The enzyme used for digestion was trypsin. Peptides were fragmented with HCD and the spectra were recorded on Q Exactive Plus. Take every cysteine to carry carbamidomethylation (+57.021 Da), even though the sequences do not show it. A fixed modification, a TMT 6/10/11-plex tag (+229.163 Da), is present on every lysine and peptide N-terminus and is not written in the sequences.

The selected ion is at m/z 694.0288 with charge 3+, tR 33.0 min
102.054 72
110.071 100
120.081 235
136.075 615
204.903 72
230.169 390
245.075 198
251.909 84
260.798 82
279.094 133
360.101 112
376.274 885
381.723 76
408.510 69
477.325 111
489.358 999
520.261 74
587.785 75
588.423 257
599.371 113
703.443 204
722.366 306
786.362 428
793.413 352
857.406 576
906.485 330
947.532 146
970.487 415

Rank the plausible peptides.
M(+15.99)FFDALYDEDVIK
Probability correct: 0.99
Alternative assignments: none

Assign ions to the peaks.
* 376.274 = y1
* 489.358 = y2
* 588.423 = y3
* 703.443 = y4
* 947.532 = y6
* 786.362 = b4
* 857.406 = b5
* 970.487 = b6
* 722.366 = b4-CH4SO
* 906.485 = b6-CH4SO
* 245.075 = internal DE
* 279.094 = internal YD
* 360.101 = internal DED
* 102.054 = imm E
* 120.081 = imm F
* 136.075 = imm Y
* 230.169 = cleaved tag

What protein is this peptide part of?
Eukaryotic translation initiation factor 4 gamma 1 (EIF4G1, A0A8V0Z8Y0), residues 1592 to 1604.

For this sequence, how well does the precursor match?
Error in ppm: +0.3 (calculated m/z 694.0286).